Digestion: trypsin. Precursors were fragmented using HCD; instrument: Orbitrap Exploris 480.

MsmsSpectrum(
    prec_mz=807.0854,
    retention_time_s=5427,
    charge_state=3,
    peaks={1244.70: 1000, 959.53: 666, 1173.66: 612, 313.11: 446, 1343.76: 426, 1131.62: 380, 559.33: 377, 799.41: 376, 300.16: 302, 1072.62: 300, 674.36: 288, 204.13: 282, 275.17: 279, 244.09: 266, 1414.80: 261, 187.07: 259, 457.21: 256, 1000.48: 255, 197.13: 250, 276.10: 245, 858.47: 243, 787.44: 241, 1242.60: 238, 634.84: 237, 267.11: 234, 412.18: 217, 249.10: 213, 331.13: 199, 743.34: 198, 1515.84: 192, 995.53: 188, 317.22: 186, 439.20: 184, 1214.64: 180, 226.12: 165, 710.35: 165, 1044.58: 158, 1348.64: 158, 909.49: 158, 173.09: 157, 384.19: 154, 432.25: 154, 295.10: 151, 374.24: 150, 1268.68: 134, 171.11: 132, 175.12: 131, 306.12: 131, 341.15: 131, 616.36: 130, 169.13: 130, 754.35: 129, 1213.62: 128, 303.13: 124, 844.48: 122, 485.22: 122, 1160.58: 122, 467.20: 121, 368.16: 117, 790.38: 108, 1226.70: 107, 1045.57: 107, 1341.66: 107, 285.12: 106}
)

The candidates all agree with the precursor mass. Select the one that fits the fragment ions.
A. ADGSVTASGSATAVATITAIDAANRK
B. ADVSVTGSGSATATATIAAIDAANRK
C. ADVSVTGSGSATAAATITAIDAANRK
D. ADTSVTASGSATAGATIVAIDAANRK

Answer A: ADGSVTASGSATAVATITAIDAANRK. b and y ions that find a matching peak: 16 for A, 5 for B, 9 for C and 5 for D.

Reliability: 0.99
Peak annotations: 559.33 = y(5), 674.36 = y(6), 787.44 = y(7), 858.47 = y(8), 959.53 = y(9), 1072.62 = y(10), 1173.66 = y(11), 1244.70 = y(12), 1343.76 = y(13), 1414.80 = y(14), 1515.84 = y(15), 909.49 = y(19)²⁺, 995.53 = y(21)²⁺, 187.07 = b(2), 244.09 = b(3), 331.13 = b(4), 1226.70 = y(12)-H2O, 313.11 = b(4)-H2O, 412.18 = b(5)-H2O, 303.13 = a(4), 171.11 = int. AV, 173.09 = int. TA, 300.16 = int. AID